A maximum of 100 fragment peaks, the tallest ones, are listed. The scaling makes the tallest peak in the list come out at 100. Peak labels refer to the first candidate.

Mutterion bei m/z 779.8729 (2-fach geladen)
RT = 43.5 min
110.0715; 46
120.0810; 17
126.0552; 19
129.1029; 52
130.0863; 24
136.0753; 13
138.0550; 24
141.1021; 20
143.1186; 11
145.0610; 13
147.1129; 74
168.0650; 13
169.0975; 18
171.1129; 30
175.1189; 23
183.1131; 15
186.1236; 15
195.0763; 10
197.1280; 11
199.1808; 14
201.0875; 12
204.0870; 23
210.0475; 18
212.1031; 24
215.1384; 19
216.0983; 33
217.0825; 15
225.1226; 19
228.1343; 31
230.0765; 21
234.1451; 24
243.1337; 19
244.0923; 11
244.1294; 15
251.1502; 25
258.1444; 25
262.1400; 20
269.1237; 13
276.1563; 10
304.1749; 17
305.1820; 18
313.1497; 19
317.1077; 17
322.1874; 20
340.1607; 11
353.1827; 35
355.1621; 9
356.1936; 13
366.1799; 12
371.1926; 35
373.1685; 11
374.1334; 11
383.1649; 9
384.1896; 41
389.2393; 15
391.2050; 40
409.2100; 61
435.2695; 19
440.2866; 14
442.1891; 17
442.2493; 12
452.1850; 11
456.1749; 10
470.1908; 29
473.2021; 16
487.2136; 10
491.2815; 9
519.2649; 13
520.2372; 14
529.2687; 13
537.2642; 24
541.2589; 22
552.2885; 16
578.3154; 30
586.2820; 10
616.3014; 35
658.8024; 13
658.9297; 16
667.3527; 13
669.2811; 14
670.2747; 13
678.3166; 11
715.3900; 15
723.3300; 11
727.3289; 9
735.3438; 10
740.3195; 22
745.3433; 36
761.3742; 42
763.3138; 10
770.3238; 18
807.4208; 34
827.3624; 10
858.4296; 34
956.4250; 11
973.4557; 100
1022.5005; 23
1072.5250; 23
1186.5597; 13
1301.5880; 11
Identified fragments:
mz,ion
147.1129,y1
234.1451,y2
305.1820,y3
529.2687,y5
616.3014,y6
745.3433,y7
858.4296,y8
973.4557,y9
1072.5250,y10
1186.5597,y11
1301.5880,y12
723.3300,y14^2
171.1129,b2
258.1444,b3
373.1685,b4
487.2136,b5
586.2820,b6
129.1029,y1-H2O
130.0863,y1-NH3
727.3289,y7-H2O
956.4250,y9-NH3
355.1621,b4-H2O
470.1908,b5-NH3
143.1186,a2
317.1077,int. SDN
383.1649,int. SSHA
110.0715,imm H
Plausible peptides:
1. LGSDNVDLESSHASK | secure
Modified residues: none
Formula: C63H103N19O27
Precursor mass error: +2.7 ppm
Backbone bonds with an ion: 13 of 14
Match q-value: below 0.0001
Precursor neutral mass: 1557.731 Da
Order not shown by the fragments: S11-H12

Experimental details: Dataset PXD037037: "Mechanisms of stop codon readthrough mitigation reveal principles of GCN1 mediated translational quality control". Species in the dataset: Caenorhabditis elegans and Homo sapiens. Enzyme: trypsin. Tandem mass spectra were obtained on Q Exactive HF by means of HCD fragmentation.